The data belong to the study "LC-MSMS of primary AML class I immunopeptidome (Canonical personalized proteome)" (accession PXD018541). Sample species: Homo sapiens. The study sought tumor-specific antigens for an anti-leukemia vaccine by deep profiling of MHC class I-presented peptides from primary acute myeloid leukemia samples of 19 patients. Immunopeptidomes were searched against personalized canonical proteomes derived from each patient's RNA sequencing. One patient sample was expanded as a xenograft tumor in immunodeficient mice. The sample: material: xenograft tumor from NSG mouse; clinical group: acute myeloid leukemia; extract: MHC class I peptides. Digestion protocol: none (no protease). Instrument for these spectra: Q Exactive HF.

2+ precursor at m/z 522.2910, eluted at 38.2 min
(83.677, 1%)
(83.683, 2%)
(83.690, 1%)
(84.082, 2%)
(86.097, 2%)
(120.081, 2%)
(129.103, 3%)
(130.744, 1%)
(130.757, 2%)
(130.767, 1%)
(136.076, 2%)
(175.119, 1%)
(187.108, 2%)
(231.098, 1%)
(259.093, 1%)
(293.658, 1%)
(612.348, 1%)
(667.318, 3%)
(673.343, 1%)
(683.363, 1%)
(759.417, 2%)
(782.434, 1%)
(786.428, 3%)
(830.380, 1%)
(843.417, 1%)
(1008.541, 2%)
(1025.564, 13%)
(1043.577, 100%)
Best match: QRFGPPVSR [0.90]
Elemental formula: C46H74N16O12 | Error: +0.2 ppm | Organism: Homo sapiens | Order not fixed by the main ion series: Q1-R2, G4-P5
Fragment matches:
  120.081 immonium F
  175.119 y1
  293.658 b5^2+
  612.348 y6
  683.363 b6
  759.417 y7
  782.434 b7
  1043.577 precursor